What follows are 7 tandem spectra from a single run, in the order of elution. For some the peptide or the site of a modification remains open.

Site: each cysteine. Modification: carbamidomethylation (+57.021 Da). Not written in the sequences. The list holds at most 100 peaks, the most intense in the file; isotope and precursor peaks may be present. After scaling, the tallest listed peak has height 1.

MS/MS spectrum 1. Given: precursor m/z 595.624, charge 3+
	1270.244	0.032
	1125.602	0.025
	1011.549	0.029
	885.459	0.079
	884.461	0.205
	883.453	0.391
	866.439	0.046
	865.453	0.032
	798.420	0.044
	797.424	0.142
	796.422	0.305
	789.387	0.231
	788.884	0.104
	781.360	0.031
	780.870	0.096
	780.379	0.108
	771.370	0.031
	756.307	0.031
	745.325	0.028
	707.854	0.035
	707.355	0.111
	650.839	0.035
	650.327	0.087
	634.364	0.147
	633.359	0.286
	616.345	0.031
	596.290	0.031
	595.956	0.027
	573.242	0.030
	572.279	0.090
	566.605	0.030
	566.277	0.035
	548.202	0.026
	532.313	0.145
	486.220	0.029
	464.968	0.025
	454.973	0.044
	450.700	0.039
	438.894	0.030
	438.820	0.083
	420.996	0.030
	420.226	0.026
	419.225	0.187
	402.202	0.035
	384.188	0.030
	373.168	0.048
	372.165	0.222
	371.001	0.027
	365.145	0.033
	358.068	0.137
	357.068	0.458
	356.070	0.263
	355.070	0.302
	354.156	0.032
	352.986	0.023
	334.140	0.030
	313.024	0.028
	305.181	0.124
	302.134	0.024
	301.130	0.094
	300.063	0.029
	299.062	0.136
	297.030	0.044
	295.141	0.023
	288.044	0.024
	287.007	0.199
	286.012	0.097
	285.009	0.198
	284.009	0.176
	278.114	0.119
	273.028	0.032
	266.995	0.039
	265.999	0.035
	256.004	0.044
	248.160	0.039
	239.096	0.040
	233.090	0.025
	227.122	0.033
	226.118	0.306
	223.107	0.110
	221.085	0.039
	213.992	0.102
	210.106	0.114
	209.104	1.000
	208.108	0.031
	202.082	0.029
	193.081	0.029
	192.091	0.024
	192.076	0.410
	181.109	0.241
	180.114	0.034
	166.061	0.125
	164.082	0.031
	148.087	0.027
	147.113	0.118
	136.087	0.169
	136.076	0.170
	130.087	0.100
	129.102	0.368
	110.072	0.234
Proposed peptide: AHYNSSNKSYTLNGTK, secure
PTMs: none
Chemical formula: C76H117N23O27
Monoisotopic mass: 1783.8489 Da
Peaks accounted for:
110.072 → imm(H)
129.102 → y(1)-H2O
130.087 → y(1)-NH3
136.076 → imm(Y)
147.113 → y(1)
181.109 → a(2)
202.082 → int(NS)
209.104 → b(2)
210.106 → b(2) 13C
248.160 → y(2)
278.114 → int(YN)
301.130 → int(HY)
302.134 → int(HY) 13C
305.181 → y(3)
354.156 → b(3)-H2O
365.145 → int(YNS)
372.165 → b(3)
373.168 → b(3) 13C
402.202 → y(4)-NH3
419.225 → y(4)
420.226 → y(4) 13C
486.220 → b(9)-H2O 2+
532.313 → y(5)
573.242 → b(5)
633.359 → y(6)
634.364 → y(6) 13C
650.327 → y(12) 2+
707.355 → y(13) 2+
707.854 → y(13) 2+ 13C
756.307 → b(7)-H2O
780.379 → y(14)-NH3 2+
788.884 → y(14) 2+
796.422 → y(7)
797.424 → y(7) 13C
798.420 → y(7) 13C2
883.453 → y(8)
884.461 → y(8) 13C
885.459 → y(8) 13C2
1011.549 → y(9)
1125.602 → y(10)

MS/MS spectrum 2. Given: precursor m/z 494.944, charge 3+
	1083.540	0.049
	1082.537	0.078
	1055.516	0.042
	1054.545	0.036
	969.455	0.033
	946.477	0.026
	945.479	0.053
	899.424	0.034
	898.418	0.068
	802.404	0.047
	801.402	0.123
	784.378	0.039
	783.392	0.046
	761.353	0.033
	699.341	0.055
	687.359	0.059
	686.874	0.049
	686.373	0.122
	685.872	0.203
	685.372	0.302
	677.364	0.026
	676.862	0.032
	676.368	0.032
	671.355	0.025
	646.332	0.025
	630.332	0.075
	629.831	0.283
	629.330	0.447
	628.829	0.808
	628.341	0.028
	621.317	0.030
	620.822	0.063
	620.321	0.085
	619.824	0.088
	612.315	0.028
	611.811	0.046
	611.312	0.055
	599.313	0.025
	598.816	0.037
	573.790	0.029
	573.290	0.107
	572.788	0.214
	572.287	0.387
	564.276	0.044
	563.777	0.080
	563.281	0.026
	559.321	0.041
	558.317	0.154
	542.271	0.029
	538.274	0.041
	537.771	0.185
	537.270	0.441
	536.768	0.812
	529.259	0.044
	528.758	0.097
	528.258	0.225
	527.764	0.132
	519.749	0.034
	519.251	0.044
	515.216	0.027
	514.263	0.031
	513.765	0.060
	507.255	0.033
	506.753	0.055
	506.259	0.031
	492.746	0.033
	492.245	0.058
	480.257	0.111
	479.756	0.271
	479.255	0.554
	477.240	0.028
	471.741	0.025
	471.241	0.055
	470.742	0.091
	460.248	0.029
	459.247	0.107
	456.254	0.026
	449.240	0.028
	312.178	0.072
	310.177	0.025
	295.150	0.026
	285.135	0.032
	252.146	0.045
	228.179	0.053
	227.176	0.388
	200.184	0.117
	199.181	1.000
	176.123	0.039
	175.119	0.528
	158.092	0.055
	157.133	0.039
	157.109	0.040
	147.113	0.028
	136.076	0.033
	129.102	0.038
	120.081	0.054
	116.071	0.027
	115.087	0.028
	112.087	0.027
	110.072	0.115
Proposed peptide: ILLAN[+0.9840]RNEVFHR, secure
PTMs: deamidation on N5
Chemical formula: C66H107N21O18
Monoisotopic mass: 1481.8103 Da
Peaks accounted for:
110.072 → imm(H)
112.087 → imm(R-NH3)
120.081 → imm(F)
157.109 → y(1)-H2O
158.092 → y(1)-NH3
175.119 → y(1)
176.123 → y(1) 13C
199.181 → a(2)
200.184 → a(2) 13C
227.176 → b(2)
228.179 → b(2) 13C
285.135 → int(FH)
295.150 → y(2)-NH3
312.178 → y(2)
456.254 → int(LAN[+0.9840]R)
459.247 → y(3)
460.248 → y(3) 13C
470.742 → y(7)-NH3 2+
471.241 → y(7)-NH3 2+ 13C
471.741 → y(7)-NH3 2+ 13C2
479.255 → y(7) 2+
479.756 → y(7) 2+ 13C
480.257 → y(7) 2+ 13C2
527.764 → y(8)-H2O 2+
528.258 → y(8)-NH3 2+
528.758 → y(8)-NH3 2+ 13C
529.259 → y(8)-NH3 2+ 13C2
536.768 → y(8) 2+
537.270 → y(8) 2+ 13C
537.771 → y(8) 2+ 13C2
538.274 → y(8) 2+ 13C3
558.317 → y(4)
559.321 → y(4) 13C
563.281 → y(9)-H2O 2+
563.777 → y(9)-NH3 2+
564.276 → y(9)-NH3 2+ 13C
572.287 → y(9) 2+
572.788 → y(9) 2+ 13C
573.290 → y(9) 2+ 13C2
573.790 → y(9) 2+ 13C3
619.824 → y(10)-H2O 2+
620.321 → y(10)-H2O 2+ 13C
620.822 → y(10)-H2O 2+ 13C2
628.829 → y(10) 2+
629.330 → y(10) 2+ 13C
629.831 → y(10) 2+ 13C2
630.332 → y(10) 2+ 13C3
676.368 → y(11)-H2O 2+
676.862 → y(11)-NH3 2+
677.364 → y(11)-NH3 2+ 13C
685.372 → y(11) 2+
685.872 → y(11) 2+ 13C
686.373 → y(11) 2+ 13C2
686.874 → y(11) 2+ 13C3
687.359 → y(5)
783.392 → y(6)-H2O
784.378 → y(6)-NH3
801.402 → y(6)
802.404 → y(6) 13C

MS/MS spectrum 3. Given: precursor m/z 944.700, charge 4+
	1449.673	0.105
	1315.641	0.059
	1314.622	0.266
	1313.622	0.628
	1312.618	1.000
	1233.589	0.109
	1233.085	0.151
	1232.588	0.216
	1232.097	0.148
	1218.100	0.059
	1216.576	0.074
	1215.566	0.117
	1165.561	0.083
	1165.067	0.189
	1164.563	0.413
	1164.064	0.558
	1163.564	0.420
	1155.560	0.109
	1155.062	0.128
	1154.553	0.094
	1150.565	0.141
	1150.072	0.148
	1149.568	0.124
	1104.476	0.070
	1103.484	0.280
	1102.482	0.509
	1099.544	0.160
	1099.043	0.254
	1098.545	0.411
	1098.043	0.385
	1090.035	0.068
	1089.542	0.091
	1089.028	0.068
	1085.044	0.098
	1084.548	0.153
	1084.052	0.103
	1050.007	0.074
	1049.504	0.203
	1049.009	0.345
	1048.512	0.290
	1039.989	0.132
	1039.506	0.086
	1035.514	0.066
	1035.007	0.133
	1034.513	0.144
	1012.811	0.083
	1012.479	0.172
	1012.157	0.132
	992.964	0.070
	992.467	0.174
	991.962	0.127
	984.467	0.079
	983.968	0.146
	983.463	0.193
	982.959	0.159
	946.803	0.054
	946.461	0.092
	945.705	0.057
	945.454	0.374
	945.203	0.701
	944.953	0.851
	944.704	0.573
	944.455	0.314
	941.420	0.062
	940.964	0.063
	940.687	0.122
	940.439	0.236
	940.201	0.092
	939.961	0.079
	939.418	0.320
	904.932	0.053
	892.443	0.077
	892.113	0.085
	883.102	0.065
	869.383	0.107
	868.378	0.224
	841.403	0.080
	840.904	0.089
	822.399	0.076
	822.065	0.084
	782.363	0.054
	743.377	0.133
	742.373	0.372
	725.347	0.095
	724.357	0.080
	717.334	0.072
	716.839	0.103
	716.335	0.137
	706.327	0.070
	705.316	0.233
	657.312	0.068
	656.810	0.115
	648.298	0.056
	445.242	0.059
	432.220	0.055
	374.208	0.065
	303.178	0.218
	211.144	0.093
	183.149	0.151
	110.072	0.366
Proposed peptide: ELERVDSGYRSAMSVQSSLVMHPIYAYGSEEQR picked at isotope +1, probable
PTMs: none
Chemical formula: C161H252N46O55S2
Monoisotopic mass: 3773.7778 Da
Peaks accounted for:
110.072 → imm(H)
183.149 → int(PI-CO)
211.144 → int(PI)
303.178 → y(2)
374.208 → int(PIY)
432.220 → y(3)
445.242 → int(PIYA)
648.298 → y(5)
656.810 → y(11) 2+
657.312 → y(11) 2+ 13C
705.316 → y(6)
716.335 → y(12)-H2O 2+
716.839 → y(12)-H2O 2+ 13C
717.334 → y(12)-H2O 2+ 13C2
724.357 → b(6)-H2O
725.347 → y(12) 2+
742.373 → b(6)
743.377 → b(6) 13C
782.363 → b(14)-H2O 2+
840.904 → b(15) 2+
841.403 → b(15) 2+ 13C
868.378 → y(7)
869.383 → y(7) 13C
904.932 → b(16) 2+
939.418 → y(8)
939.961 → prec-H2O 4+
940.201 → prec-NH3 4+
940.439 → y(16) 2+
944.455 → prec 4+
944.704 → prec 4+ 13C
944.953 → prec 4+ 13C2
945.203 → prec 4+ 13C3
982.959 → b(18)-H2O 2+
983.463 → b(18)-H2O 2+ 13C
983.968 → b(18)-H2O 2+ 13C2
984.467 → b(18)-H2O 2+ 13C3
991.962 → b(18) 2+
992.467 → b(18) 2+ 13C
992.964 → b(18) 2+ 13C2
1039.506 → b(19)-H2O 2+
1039.989 → b(19)-NH3 2+
1048.512 → b(19) 2+
1049.009 → b(19) 2+ 13C
1049.504 → b(19) 2+ 13C2
1050.007 → b(19) 2+ 13C3
1089.028 → b(20)-H2O 2+
1098.043 → b(20) 2+
1098.545 → b(20) 2+ 13C
1099.043 → b(20) 2+ 13C2
1099.544 → b(20) 2+ 13C3
1102.482 → y(9)
1103.484 → y(9) 13C
1154.553 → b(21)-H2O 2+
1155.062 → b(21)-H2O 2+ 13C
1155.560 → b(21)-H2O 2+ 13C2
1163.564 → b(21) 2+
1164.064 → b(21) 2+ 13C
1164.563 → b(21) 2+ 13C2
1165.067 → b(21) 2+ 13C3
1215.566 → y(10)
1216.576 → y(10) 13C
1232.097 → b(22) 2+
1232.588 → b(22) 2+ 13C
1233.085 → b(22) 2+ 13C2
1233.589 → b(22) 2+ 13C3
1312.618 → y(11)
1313.622 → y(11) 13C
1314.622 → y(11) 13C2
1449.673 → y(12)

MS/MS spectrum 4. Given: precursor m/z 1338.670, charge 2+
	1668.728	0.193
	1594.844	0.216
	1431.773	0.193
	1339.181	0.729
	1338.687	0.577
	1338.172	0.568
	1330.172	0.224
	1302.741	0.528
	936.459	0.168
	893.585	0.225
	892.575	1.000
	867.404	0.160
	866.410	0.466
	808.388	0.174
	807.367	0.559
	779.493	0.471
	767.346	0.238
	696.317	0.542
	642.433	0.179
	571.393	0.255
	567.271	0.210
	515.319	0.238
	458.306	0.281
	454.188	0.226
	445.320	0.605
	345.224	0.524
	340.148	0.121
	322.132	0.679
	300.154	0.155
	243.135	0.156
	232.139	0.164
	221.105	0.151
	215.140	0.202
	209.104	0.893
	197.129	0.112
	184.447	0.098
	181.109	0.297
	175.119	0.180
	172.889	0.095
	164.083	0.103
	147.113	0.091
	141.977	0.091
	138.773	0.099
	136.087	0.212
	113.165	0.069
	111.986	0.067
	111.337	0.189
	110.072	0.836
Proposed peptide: HAMNLEAVNTYEGTHDIHALILGR picked at isotope +1, probable
PTMs: none
Chemical formula: C116H183N35O36S
Monoisotopic mass: 2674.3286 Da
Peaks accounted for:
110.072 → imm(H)
175.119 → y(1)
181.109 → a(2)
209.104 → b(2)
215.140 → int(LE-CO)
232.139 → y(2)
243.135 → int(LE)
300.154 → int(EAV)
322.132 → b(3)-H2O
340.148 → b(3)
345.224 → y(3)
454.188 → b(4)
458.306 → y(4)
567.271 → b(5)
571.393 → y(5)
642.433 → y(6)
696.317 → b(6)
767.346 → b(7)
779.493 → y(7)
866.410 → b(8)
892.575 → y(8)
893.585 → y(8) 13C
1302.741 → y(12)
1338.172 → prec 2+
1431.773 → y(13)
1594.844 → y(14)
1668.728 → b(15)

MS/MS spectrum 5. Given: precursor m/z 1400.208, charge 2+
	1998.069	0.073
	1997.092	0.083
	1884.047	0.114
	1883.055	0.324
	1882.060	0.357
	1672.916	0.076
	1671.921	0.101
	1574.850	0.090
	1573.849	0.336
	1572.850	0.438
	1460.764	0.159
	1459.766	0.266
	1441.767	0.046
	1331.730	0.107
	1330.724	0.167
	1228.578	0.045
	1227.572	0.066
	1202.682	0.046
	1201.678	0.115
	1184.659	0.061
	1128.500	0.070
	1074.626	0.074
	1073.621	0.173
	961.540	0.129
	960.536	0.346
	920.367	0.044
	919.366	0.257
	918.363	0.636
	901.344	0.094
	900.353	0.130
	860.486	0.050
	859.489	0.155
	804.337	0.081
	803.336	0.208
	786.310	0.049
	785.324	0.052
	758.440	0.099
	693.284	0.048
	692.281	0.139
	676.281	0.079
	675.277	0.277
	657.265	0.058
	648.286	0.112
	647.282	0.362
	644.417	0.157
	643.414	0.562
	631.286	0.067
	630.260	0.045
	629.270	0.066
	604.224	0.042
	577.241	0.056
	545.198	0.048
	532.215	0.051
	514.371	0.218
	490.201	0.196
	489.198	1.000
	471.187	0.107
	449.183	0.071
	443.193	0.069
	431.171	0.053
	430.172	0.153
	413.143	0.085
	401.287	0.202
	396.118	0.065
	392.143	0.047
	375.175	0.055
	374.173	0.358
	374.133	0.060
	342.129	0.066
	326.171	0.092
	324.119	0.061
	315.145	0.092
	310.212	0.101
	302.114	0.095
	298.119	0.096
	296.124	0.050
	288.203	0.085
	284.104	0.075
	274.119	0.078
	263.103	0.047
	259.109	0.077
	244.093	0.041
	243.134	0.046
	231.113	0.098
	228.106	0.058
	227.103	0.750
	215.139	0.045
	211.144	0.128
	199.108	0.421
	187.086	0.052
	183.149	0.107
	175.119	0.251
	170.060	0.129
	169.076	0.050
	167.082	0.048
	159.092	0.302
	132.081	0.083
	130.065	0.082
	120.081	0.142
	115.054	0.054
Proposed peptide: PEFDWQDPLVLEEQLTTDEILIR, secure
PTMs: none
Chemical formula: C127H195N29O42
Monoisotopic mass: 2798.4014 Da
Peaks accounted for:
120.081 → imm(F)
159.092 → imm(W)
175.119 → y(1)
183.149 → int(PL-CO)
199.108 → a(2)
211.144 → int(PL)
215.139 → int(LT)
227.103 → b(2)
228.106 → b(2) 13C
243.134 → int(LE)
244.093 → int(QD)
263.103 → int(FD)
274.119 → int(DW-CO)
288.203 → y(2)
302.114 → int(DW)
310.212 → int(PLV)
315.145 → int(WQ)
326.171 → int(DPL)
374.133 → int(EFD-H2O)
374.173 → b(3)
375.175 → b(3) 13C
392.143 → int(EFD)
401.287 → y(3)
430.172 → int(DWQ)
431.171 → int(DWQ) 13C
449.183 → int(FDW)
471.187 → b(4)-H2O
489.198 → b(4)
490.201 → b(4) 13C
514.371 → y(4)
545.198 → int(DWQD)
577.241 → int(FDWQ)
643.414 → y(5)
644.417 → y(5) 13C
647.282 → a(5)
648.286 → a(5) 13C
657.265 → b(5)-H2O
675.277 → b(5)
676.281 → b(5) 13C
758.440 → y(6)
785.324 → b(6)-H2O
786.310 → b(6)-NH3
803.336 → b(6)
804.337 → b(6) 13C
859.489 → y(7)
860.486 → y(7) 13C
900.353 → b(7)-H2O
901.344 → b(7)-NH3
918.363 → b(7)
919.366 → b(7) 13C
920.367 → b(7) 13C2
960.536 → y(8)
961.540 → y(8) 13C
1073.621 → y(9)
1074.626 → y(9) 13C
1128.500 → b(9)
1184.659 → y(10)-NH3
1201.678 → y(10)
1202.682 → y(10) 13C
1227.572 → b(10)
1228.578 → b(10) 13C
1330.724 → y(11)
1331.730 → y(11) 13C
1459.766 → y(12)
1460.764 → y(12) 13C
1572.850 → y(13)
1573.849 → y(13) 13C
1574.850 → y(13) 13C2
1671.921 → y(14)
1672.916 → y(14) 13C
1882.060 → y(16)
1883.055 → y(16) 13C
1884.047 → y(16) 13C2
1997.092 → y(17)

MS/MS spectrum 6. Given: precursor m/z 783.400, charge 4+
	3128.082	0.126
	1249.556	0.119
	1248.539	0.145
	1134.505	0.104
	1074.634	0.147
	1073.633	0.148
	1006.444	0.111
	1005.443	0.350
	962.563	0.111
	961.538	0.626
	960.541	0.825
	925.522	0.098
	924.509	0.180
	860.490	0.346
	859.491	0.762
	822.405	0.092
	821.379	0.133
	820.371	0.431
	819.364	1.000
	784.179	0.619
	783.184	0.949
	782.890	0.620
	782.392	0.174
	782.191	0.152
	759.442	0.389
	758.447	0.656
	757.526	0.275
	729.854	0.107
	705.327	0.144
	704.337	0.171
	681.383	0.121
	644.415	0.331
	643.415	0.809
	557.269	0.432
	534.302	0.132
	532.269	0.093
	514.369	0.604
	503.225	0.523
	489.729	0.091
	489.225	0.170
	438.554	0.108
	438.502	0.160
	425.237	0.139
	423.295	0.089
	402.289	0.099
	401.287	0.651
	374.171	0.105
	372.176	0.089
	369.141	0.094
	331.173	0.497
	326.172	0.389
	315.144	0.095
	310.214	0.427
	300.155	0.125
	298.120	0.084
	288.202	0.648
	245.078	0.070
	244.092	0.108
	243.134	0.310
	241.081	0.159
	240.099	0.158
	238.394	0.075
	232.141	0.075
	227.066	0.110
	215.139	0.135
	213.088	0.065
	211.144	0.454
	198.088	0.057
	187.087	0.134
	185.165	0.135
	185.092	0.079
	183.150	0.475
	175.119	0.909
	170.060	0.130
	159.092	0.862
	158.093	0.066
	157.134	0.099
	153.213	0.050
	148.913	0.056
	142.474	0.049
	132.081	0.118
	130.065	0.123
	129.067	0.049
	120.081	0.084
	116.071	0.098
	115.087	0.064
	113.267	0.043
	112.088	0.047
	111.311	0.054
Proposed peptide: SSRPEFDWQDPLVLEEQLTTDEILIR picked at isotope +1, probable
PTMs: none
Chemical formula: C139H217N35O47
Monoisotopic mass: 3128.5666 Da
Peaks accounted for:
112.088 → imm(R-NH3)
120.081 → imm(F)
158.093 → y(1)-NH3
159.092 → imm(W)
175.119 → y(1)
183.150 → int(PL-CO)
185.092 → int(DP-CO)
211.144 → int(PL)
213.088 → int(DP)
215.139 → int(LT)
227.066 → int(DE-H2O)
243.134 → int(LE)
244.092 → int(QD)
245.078 → int(DE)
288.202 → y(2)
310.214 → int(PLV)
315.144 → int(WQ)
326.172 → int(DPL)
331.173 → b(3)
372.176 → int(LEE)
374.171 → int(PEF)
401.287 → y(3)
402.289 → y(3) 13C
423.295 → int(PLVL)
425.237 → int(DPLV)
503.225 → b(8) 2+
514.369 → y(4)
557.269 → b(5)
643.415 → y(5)
644.415 → y(5) 13C
681.383 → int(PLVLEE)
704.337 → b(6)
758.447 → y(6)
819.364 → b(7)
820.371 → b(7) 13C
821.379 → b(7) 13C2
859.491 → y(7)
860.490 → y(7) 13C
960.541 → y(8)
961.538 → y(8) 13C
1005.443 → b(8)
1006.444 → b(8) 13C
1248.539 → b(10)

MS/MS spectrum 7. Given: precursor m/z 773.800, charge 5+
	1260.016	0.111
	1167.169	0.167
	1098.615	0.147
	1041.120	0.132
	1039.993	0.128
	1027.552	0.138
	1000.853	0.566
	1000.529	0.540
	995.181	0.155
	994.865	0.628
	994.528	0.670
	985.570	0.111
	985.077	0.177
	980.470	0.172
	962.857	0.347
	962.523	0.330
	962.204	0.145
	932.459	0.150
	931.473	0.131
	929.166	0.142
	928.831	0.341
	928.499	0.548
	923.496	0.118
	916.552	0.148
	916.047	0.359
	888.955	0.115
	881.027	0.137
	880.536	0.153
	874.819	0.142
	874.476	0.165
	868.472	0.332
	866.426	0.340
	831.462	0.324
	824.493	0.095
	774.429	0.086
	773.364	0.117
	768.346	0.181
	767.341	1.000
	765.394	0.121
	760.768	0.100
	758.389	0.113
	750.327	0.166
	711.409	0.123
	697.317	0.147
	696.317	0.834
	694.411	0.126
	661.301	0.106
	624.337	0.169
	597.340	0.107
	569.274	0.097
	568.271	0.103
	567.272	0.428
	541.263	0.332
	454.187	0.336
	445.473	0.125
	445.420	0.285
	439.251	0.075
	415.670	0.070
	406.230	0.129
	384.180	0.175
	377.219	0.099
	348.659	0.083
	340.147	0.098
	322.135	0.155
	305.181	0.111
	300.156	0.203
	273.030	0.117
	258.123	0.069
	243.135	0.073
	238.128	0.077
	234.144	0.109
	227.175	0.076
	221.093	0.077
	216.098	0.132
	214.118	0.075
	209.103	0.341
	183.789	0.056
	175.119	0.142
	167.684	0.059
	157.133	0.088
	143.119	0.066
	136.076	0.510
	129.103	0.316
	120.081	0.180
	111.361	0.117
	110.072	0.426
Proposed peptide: HAMNLEAVNTYEGTHDIHALILGRAITGIQAFTASK picked at isotope +1, uncertain or HAMNLEAVNTYEGTHDIHALILGRAITGIQ[+0.9840]AFTASK, outside chance or HAMNLEAVN[+0.9840]TYEGTHDIHALILGRAITGIQAFTASK, outside chance
Peaks accounted for, assuming the first:
110.072 → imm(H)
120.081 → imm(F)
129.103 → y(1)-H2O
136.076 → imm(Y)
209.103 → b(2)
214.118 → int(VN)
216.098 → int(NT)
227.175 → int(LI)
234.144 → y(2)
243.135 → int(LE)
300.156 → int(EAV)
305.181 → y(3)
322.135 → b(3)-H2O
340.147 → b(3)
348.659 → b(6) 2+
384.180 → b(7) 2+
406.230 → y(4)
454.187 → b(4)
541.263 → b(10) 2+
567.272 → b(5)
568.271 → b(5) 13C
624.337 → y(6)
694.411 → y(20) 3+
696.317 → b(6)
697.317 → b(6) 13C
750.327 → b(7)-NH3
767.341 → b(7)
768.346 → b(7) 13C
866.426 → b(8)
880.536 → y(17) 2+
916.047 → y(18) 2+
916.552 → y(18) 2+ 13C
928.499 → y(26) 3+
928.831 → y(26) 3+ 13C
929.166 → y(26) 3+ 13C2
962.204 → y(27) 3+
980.470 → b(9)
1000.529 → b(28) 3+
1041.120 → y(20) 2+
1098.615 → y(21) 2+
1167.169 → y(22) 2+

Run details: The sample is from Homo sapiens. Digestion of the proteins employed trypsin. The fragmentation method was HCD.